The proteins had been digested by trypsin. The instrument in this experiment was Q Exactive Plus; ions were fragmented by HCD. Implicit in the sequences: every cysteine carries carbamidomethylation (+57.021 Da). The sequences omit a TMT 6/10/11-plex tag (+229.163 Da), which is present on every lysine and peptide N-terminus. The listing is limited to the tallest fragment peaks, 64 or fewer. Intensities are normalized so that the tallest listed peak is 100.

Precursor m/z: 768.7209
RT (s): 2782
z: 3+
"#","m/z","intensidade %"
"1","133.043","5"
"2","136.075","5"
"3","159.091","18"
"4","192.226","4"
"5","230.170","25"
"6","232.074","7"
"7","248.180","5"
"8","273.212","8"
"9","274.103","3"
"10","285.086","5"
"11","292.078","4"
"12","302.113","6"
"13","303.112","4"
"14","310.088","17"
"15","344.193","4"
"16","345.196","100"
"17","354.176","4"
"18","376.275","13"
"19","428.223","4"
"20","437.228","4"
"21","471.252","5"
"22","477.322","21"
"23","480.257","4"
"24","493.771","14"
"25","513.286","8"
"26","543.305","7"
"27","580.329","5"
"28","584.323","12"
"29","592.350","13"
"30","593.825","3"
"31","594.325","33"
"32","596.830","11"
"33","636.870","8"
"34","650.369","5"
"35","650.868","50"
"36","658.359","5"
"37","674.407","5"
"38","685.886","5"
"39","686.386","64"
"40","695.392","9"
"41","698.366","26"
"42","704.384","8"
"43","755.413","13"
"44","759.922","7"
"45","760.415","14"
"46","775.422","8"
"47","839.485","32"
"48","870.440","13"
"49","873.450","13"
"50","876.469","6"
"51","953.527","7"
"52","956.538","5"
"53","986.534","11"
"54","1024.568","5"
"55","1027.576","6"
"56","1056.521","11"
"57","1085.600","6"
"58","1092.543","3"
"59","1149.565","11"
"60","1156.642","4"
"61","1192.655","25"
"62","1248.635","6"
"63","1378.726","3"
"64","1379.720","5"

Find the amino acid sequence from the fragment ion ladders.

The neutral mass is 2303.141 Da for the 3+ precursor at m/z 768.7209.

Series: y; read from: C-terminus; start: water plus a proton (19.018):
y1 376.275: +357.257 = K(+229.16)
y2 477.322: +101.047 = T
y3 592.350: +115.028 = D
y4 755.413: +163.063 = Y
y5 870.440: +115.027 = D
y6 1056.521: +186.081 = W
MH+ - last y ion: 1247.63 = an open gap

b ions: N-terminus first, starting mass one proton (1.007):
b ion 704.384: +703.377 = an open gap
b ion 775.422: +71.038 = A
b ion 876.469: +101.047 = T
b ion 1092.543: +216.074 = perhaps D + T, or E + S (order unknown)
b ion 1149.565: +57.022 = G
b ion 1248.635: +99.070 = V

So far the sequence reads <gap 703.377>AT<gap 216.074>GVWDYDTK, with masses in place of the unread parts.

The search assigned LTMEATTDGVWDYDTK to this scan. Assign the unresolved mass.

703.377 Da is [TMT6plex]-LTME, whose residues add up to 703.378.
216.074 Da is TD, whose residues add up to 216.075.
Peptide mass: 2303.140 Da (calculated).

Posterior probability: 0.99
Marked peaks:
y1: 376.275
y2: 477.322
y3: 592.350
y4: 755.413
y5: 870.440
y6: 1056.521
b4: 704.384
b5: 775.422
b6: 876.469
b8: 1092.543
b9: 1149.565
b10: 1248.635
internal-TDG: 274.103
immonium Y: 136.075
immonium W: 159.091
tag ion: 230.170